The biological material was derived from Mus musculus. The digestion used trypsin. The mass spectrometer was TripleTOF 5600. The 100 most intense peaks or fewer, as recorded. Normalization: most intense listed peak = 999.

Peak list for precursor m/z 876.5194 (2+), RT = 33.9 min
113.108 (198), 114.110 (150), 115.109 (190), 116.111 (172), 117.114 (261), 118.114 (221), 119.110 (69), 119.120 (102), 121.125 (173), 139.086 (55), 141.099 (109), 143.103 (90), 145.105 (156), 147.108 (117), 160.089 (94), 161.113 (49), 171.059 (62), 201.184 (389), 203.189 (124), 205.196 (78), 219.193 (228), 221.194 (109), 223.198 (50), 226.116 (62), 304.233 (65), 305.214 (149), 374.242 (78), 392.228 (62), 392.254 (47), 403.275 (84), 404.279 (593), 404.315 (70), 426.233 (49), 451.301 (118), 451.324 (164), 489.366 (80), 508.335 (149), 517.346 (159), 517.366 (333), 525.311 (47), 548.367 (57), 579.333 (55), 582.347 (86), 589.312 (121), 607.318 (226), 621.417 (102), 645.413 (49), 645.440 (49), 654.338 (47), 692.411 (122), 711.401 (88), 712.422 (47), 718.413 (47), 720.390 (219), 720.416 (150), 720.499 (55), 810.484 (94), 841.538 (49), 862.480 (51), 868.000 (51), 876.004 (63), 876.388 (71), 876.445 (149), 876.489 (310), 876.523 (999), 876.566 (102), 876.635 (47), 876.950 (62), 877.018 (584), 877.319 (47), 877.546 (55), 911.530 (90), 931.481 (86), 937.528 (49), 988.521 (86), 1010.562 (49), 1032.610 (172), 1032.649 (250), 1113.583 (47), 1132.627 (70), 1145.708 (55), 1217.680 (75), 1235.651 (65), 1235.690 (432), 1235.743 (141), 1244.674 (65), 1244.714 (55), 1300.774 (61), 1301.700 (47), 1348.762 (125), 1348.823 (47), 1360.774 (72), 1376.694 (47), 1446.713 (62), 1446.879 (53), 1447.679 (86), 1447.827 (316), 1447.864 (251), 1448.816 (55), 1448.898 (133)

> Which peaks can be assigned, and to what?
mz,ion
451.324,y1 +K[iTRAQ8plex]
582.347,y2 +M
711.401,y3 +E
810.484,y4 +V
911.530,y5 +T
1235.690,y8 +PQV
1348.762,y9 +I
404.279,b1 +[iTRAQ8plex]-V
517.366,b2 +I
841.538,b5 +PQV
1217.680,y8-H2O
489.366,a2
868.000,parent-NH3++
426.233,int(PQVT)
305.214,tag ion
113.108,reporter ion
114.110,reporter ion
115.109,reporter ion
116.111,reporter ion
117.114,reporter ion
118.114,reporter ion
119.110,reporter ion
119.120,reporter ion

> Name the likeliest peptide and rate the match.
[iTRAQ8plex]-VIPQVTVEMK[iTRAQ8plex] (prob. 0.90)

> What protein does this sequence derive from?
DNA topoisomerase 2-alpha (Top2a, Q01320), residues 1217 to 1226.

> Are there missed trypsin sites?
It has none.

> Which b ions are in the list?
b1, b2 and b5.

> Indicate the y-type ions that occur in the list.
y1, y2, y3, y4, y5, y8 and y9.